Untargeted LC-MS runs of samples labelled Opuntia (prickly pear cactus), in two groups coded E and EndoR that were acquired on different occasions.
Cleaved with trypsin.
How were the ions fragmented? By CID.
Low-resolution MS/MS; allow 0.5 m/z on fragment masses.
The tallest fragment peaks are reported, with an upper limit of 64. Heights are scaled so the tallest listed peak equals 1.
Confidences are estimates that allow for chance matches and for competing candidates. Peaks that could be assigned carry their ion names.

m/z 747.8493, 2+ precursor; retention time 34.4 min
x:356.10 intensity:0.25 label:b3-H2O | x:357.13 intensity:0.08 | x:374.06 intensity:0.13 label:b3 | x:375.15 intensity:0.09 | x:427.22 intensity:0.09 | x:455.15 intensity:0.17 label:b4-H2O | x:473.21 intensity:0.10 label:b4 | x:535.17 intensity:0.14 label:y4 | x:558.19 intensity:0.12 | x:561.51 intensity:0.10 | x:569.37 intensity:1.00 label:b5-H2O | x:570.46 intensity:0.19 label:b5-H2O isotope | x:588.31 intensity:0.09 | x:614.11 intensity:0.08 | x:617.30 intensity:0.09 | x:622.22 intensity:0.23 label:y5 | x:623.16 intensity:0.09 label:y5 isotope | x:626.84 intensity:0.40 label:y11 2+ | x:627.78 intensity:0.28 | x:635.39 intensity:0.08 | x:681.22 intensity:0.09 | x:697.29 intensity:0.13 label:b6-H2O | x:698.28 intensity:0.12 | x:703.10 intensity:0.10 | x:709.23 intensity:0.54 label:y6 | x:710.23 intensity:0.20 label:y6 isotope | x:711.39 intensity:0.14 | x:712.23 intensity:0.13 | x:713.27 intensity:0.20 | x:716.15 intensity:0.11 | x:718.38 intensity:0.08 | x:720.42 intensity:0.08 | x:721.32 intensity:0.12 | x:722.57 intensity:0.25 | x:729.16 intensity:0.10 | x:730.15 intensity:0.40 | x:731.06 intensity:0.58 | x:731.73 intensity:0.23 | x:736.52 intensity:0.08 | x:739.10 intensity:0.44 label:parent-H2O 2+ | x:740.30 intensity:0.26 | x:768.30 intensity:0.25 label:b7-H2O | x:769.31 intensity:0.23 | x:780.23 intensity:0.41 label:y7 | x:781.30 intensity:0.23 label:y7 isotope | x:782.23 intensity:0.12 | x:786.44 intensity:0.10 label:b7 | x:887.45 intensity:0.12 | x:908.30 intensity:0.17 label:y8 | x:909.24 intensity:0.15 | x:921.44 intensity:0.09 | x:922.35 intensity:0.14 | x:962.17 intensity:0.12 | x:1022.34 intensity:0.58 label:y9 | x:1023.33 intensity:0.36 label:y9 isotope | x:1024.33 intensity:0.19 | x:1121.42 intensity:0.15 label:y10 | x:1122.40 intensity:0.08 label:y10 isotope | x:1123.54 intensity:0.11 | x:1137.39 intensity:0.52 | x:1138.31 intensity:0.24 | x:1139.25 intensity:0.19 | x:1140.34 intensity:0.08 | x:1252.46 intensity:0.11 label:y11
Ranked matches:
1. EIMVNQASSC(+57.02)DLK - 99%
Theoretical neutral mass: 1493.6854 Da
Precursor error: -0.9 ppm
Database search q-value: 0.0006
Neutral mass: 1493.684 Da